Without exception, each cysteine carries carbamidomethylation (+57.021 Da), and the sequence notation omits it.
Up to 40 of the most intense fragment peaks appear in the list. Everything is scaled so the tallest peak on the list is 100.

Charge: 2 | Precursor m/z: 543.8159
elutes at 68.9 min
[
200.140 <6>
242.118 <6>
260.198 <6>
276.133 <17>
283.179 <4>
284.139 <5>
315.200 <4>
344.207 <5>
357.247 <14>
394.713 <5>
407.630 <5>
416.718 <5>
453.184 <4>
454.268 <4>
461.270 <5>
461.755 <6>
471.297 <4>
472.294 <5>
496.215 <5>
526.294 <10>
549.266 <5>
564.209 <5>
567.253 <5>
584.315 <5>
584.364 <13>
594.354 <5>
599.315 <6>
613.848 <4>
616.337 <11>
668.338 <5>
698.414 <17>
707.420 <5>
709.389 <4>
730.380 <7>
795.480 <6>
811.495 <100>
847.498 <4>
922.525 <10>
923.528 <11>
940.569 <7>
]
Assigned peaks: 260.20 [y2] | 276.13 [b2] | 357.25 [y3] | 454.27 [y4-NH3] | 471.30 [y4] | 584.36 [y5] | 599.32 [b5-NH3] | 616.34 [b5] | 698.41 [y6] | 730.38 [b6] | 811.50 [y7]
Interpretation: FQLNLNPLK
Posterior probability: 99%
Runners-up: none found
Mods: none; Elemental formula: C51H83N13O13; Cleavages seen: 6 of 8; Protein: Synaptophysin like 1 (SYPL1, A0A3S5ZPC1); Measured neutral mass: 1085.617 Da; Termini: one end was not made by the enzyme; Order taken from the database: F1-Q2, L8-K9

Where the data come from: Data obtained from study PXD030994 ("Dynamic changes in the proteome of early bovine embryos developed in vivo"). The sample is from Bos taurus. The study follows proteome changes across preimplantation development of bovine embryos produced in vivo in superovulated, inseminated donor cows. Pools of embryos at successive stages (8-12 cell, morula, compact morula, blastocyst in these runs) were compared by label-free spectral counting, with pairwise comparisons between consecutive stages. Proteins were subjected to digestion with trypsin. Acquired on timsTOF Pro.